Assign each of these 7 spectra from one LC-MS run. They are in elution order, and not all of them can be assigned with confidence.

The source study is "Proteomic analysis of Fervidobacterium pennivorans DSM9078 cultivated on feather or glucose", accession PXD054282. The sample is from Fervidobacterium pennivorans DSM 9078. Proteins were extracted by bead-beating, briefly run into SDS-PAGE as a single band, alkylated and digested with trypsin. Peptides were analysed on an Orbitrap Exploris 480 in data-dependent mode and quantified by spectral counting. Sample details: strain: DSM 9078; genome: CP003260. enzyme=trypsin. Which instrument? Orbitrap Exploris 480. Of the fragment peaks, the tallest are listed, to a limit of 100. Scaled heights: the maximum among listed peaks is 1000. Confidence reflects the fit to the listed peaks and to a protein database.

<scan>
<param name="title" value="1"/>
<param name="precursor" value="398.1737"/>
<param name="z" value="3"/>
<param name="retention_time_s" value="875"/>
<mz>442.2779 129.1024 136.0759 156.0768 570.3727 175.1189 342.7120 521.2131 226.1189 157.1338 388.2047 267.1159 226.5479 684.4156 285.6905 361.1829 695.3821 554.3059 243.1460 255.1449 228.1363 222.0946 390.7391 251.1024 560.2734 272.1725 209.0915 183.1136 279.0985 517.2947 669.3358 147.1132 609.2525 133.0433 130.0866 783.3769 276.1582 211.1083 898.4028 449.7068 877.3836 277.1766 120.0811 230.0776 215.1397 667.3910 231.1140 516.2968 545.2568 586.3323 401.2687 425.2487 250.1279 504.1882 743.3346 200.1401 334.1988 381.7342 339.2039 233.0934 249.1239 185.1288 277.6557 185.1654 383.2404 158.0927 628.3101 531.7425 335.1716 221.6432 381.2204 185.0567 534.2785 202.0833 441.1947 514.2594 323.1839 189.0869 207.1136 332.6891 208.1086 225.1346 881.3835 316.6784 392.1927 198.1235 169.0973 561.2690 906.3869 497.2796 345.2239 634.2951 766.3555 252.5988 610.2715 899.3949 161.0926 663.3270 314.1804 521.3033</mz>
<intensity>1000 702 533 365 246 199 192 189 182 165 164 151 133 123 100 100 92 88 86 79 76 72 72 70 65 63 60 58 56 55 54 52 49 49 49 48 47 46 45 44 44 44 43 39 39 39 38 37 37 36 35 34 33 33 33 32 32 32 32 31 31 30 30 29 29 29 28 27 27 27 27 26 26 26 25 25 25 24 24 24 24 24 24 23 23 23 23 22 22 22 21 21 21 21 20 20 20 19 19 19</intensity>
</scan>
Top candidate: MYDNDGNKVH
Reliability: high, 98%
Mass error: +1.2 ppm | Matched intensity: 21% | Measured neutral mass: 1191.499 Da | Specificity: one end was not made by the enzyme | Order taken from the database: M1-Y2
Matched peaks: Imm-Y = 136.0759; y1 = 156.0768; y2 = 255.1449; a2 = 267.1159; y5^2+ = 277.6557; y6^2+ = 335.1716; y3 = 383.2404; y7^2+ = 392.1927; y8-NH3^2+ = 441.1947; y8^2+ = 449.7068; y4 = 497.2796; y5 = 554.3059; y6 = 669.3358; y7-NH3 = 766.3555; y7 = 783.3769; y8-NH3 = 881.3835; y8 = 898.4028

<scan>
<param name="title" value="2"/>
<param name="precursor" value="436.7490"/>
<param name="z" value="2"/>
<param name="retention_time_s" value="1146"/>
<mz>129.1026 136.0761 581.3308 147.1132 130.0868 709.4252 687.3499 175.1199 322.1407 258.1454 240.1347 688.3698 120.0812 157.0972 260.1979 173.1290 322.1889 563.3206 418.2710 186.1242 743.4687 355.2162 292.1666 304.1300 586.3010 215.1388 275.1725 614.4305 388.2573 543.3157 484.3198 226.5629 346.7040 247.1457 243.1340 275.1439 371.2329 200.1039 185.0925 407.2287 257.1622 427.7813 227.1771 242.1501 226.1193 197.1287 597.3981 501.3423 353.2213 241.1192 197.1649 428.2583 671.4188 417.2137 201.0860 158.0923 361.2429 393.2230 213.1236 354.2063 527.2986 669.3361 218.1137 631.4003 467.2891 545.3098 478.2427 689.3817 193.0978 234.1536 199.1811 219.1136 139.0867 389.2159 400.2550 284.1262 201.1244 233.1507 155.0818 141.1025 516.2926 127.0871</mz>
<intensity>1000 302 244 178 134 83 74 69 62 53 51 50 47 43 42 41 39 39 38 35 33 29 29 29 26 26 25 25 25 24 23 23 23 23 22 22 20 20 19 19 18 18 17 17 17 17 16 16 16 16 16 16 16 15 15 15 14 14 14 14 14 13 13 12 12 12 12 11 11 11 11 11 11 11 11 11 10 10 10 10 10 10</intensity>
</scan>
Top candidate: YKYGTIK
Reliability: high, 99%
Mass error: +3.5 ppm | Matched intensity: 62% | Measured neutral mass: 871.483 Da | Specificity: one end was not made by the enzyme | Order taken from the database: none
Matched peaks: y1-H2O = 129.1026; y1-NH3 = 130.0868; Imm-Y = 136.0761; y1 = 147.1132; y4-NH3^2+ = 201.1244; y2 = 260.1979; b2 = 292.1666; internal YGT-H2O = 304.1300; internal YGT = 322.1407; y6-NH3^2+ = 346.7040; y6^2+ = 355.2162; y3 = 361.2429; y4-H2O = 400.2550; y4 = 418.2710; y5-H2O = 563.3206; y5 = 581.3308; y6 = 709.4252

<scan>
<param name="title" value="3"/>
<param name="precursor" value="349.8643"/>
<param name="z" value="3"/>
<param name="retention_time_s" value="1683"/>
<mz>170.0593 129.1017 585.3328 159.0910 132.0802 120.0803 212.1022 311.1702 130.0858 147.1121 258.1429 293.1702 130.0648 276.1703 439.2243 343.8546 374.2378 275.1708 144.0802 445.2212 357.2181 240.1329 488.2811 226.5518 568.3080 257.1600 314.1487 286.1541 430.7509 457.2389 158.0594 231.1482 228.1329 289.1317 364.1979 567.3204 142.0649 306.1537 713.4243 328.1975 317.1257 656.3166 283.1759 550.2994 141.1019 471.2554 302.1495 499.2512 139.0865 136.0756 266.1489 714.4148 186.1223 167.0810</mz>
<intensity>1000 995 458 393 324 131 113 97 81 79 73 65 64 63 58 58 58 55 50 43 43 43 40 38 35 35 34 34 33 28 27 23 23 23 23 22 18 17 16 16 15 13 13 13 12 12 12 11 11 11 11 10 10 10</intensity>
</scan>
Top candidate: WFKPNVQK as its M+1 isotope
Reliability: high, 99%
Matched intensity: 56% | Measured neutral mass: 1046.571 Da (M+1 peak) | Order taken from the database: none
Matched peaks: Imm-F = 120.0803; y1-H2O = 129.1017; y1-NH3 = 130.0858; y1 = 147.1121; Imm-W = 159.0910; y2-H2O = 257.1600; y2-NH3 = 258.1429; y2 = 275.1708; y5^2+ = 293.1702; internal PNV = 311.1702; p-NH3^3+ = 343.8546; y6^2+ = 357.2181; y3 = 374.2378; y7^2+ = 430.7509; b3-NH3 = 445.2212; y4-NH3 = 471.2554; y4 = 488.2811; y5-NH3 = 568.3080; y5 = 585.3328; b5-NH3 = 656.3166; y6 = 713.4243

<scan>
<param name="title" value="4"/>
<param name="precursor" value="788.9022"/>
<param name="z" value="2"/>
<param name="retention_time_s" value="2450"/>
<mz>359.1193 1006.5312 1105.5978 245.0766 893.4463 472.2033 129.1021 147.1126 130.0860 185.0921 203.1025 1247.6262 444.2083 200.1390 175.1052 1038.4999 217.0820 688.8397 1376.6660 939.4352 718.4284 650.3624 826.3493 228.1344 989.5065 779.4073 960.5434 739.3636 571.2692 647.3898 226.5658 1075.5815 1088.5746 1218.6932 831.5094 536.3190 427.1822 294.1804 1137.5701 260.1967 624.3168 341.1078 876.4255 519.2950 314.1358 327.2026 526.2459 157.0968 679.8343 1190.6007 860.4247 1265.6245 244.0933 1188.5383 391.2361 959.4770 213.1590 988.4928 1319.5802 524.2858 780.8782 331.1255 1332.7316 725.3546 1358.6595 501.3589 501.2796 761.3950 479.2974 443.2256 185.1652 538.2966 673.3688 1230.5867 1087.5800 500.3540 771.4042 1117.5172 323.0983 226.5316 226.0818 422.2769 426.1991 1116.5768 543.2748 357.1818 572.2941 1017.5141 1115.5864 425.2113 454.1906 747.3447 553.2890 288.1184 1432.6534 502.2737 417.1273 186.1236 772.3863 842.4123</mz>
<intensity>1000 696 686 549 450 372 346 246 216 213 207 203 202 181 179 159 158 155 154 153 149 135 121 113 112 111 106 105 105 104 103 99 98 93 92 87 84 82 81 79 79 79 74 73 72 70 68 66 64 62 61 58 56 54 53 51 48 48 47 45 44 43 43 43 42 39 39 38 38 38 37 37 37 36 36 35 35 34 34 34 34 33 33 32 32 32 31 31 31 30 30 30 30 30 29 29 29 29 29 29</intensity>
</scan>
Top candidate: DENIVINENGGKFK
Reliability: high, 99%
Mass error: +0.4 ppm | Matched intensity: 61% | Measured neutral mass: 1575.790 Da | Specificity: one end was not made by the enzyme | Order taken from the database: D1-E2
Matched peaks: y1-H2O = 129.1021; y1-NH3 = 130.0860; y1 = 147.1126; internal IV-CO = 185.1652; internal GK = 186.1236; internal NI-CO = 200.1390; internal IV = 213.1590; a2 = 217.0820; internal EN-H2O = 226.0818; internal NI = 228.1344; internal EN = 244.0933; b2 = 245.0766; y2 = 294.1804; internal NIV = 327.2026; a3 = 331.1255; b3-H2O = 341.1078; b3 = 359.1193; y3 = 422.2769; a4 = 444.2083; b4-H2O = 454.1906; b4 = 472.2033; y4 = 479.2974; y5-NH3 = 519.2950; y5 = 536.3190; a5 = 543.2748; b5 = 571.2692; y6 = 650.3624; y7-H2O = 761.3950; y7 = 779.4073; y8-NH3 = 876.4255; y8 = 893.4463; y9-NH3 = 989.5065; y9 = 1006.5312; y10-H2O = 1087.5800; y10-NH3 = 1088.5746; y10 = 1105.5978; y11 = 1218.6932; y12 = 1332.7316

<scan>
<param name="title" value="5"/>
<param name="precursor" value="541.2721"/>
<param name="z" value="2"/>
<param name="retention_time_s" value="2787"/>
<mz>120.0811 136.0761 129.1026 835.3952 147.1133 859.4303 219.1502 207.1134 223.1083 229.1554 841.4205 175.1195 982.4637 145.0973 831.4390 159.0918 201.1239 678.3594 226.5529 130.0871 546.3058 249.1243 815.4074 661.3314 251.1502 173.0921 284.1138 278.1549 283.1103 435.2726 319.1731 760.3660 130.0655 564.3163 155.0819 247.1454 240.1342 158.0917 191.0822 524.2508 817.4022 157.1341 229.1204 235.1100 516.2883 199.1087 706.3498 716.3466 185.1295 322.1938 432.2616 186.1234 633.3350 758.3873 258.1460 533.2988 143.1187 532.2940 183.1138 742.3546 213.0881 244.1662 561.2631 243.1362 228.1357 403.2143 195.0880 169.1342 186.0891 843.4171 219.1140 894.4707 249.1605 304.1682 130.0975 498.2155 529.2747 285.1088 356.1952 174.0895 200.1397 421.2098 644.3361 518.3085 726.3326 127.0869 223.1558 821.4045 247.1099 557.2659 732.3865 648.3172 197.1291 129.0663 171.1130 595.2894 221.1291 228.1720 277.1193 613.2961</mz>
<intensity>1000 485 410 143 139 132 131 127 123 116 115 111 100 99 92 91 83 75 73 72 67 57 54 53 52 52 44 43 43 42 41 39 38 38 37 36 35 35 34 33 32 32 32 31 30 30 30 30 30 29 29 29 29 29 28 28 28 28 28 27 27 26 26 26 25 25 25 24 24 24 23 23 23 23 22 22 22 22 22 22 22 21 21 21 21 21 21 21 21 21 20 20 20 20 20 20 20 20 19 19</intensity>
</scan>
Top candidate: VFEREPTFG
Reliability: fairly high, 90%
Mass error: +5.2 ppm | Matched intensity: 34% | Measured neutral mass: 1080.530 Da | Specificity: one end was not made by the enzyme | Order taken from the database: F8-G9
Matched peaks: Imm-F = 120.0811; a2 = 219.1502; y2 = 223.1083; b2 = 247.1454; y4 = 421.2098; b4 = 532.2940; a5 = 633.3350; b5 = 661.3314; y6 = 706.3498; b6 = 758.3873; a7 = 831.4390; y7 = 835.3952; b7-H2O = 841.4205; b7 = 859.4303; y8 = 982.4637

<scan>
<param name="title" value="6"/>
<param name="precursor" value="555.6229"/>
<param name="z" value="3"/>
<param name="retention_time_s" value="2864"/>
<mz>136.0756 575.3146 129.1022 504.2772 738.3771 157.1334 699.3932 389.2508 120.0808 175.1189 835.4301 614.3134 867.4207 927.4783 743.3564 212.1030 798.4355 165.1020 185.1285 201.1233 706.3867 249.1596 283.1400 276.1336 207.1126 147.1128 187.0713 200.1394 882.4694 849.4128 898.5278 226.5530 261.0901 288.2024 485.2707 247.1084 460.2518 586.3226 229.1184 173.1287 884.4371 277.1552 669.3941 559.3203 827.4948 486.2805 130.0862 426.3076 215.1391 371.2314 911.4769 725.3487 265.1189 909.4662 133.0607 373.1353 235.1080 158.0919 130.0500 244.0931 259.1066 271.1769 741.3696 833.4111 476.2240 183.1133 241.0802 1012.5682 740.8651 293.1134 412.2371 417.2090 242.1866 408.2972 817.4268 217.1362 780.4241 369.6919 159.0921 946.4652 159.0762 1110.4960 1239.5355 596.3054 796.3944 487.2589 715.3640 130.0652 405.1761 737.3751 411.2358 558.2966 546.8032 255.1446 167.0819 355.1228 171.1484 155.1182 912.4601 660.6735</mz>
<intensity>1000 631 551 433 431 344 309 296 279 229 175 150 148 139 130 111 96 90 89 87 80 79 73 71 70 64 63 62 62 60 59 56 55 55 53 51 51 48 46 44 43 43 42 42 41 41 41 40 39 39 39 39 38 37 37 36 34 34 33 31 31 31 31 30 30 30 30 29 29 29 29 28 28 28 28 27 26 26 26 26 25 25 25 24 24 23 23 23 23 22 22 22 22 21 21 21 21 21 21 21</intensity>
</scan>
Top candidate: AIKLEGGEEYADTIR
Reliability: high, 99%
Mass error: +3.1 ppm | Matched intensity: 54% | Measured neutral mass: 1663.847 Da | Specificity: one end was not made by the enzyme | Order taken from the database: A1-I2, K3-L4
Matched peaks: Imm-Y = 136.0756; a2 = 157.1334; y1-NH3 = 158.0919; internal EG-CO = 159.0762; y1 = 175.1189; b2 = 185.1285; internal EG = 187.0713; internal YA-CO = 207.1126; internal TI = 215.1391; internal YA = 235.1080; internal IK = 242.1866; internal EGG = 244.0931; internal EY-CO = 265.1189; y2-NH3 = 271.1769; y2 = 288.2024; internal EY = 293.1134; y6^2+ = 369.6919; internal KLE = 371.2314; internal EGGE = 373.1353; y3 = 389.2508; b4-H2O = 408.2972; b4 = 426.3076; y4 = 504.2772; y5 = 575.3146; b7 = 669.3941; y6 = 738.3771; y13^2+ = 740.8651; y13^2+ 13C = 741.3696; b8-H2O = 780.4241; b8 = 798.4355; y7-H2O = 849.4128; y7 = 867.4207; b9-H2O = 909.4662; b9 = 927.4783; y10 = 1110.4960

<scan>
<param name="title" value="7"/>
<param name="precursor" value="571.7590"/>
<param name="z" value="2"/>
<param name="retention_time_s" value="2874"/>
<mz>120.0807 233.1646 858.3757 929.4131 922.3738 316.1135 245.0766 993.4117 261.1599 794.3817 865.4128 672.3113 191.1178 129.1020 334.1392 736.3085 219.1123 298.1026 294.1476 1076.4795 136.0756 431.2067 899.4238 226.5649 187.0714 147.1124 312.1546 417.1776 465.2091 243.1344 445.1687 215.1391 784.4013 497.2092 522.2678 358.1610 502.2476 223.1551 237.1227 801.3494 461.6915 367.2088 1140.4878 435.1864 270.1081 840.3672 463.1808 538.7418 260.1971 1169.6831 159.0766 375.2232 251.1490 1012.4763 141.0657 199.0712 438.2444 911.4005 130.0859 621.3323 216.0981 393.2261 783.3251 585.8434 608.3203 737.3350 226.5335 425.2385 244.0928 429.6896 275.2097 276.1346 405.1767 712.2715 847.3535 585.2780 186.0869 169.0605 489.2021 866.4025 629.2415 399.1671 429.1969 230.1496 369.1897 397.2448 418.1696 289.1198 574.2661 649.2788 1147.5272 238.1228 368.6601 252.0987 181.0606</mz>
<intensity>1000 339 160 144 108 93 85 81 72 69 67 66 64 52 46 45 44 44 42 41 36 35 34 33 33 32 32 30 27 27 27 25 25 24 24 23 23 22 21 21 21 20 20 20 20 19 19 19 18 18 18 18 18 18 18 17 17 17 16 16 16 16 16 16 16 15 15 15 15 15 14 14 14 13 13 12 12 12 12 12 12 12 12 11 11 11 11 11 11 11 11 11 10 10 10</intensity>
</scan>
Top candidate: NEDYVEFAR
Reliability: low, 50%
Measured neutral mass: 1141.503 Da
Matched peaks: Imm-F = 120.0807; Imm-Y = 136.0756; a2 = 216.0981; b2 = 244.0928; y3 = 393.2261; y4 = 522.2678; y5 = 621.3323; y6 = 784.4013; y7 = 899.4238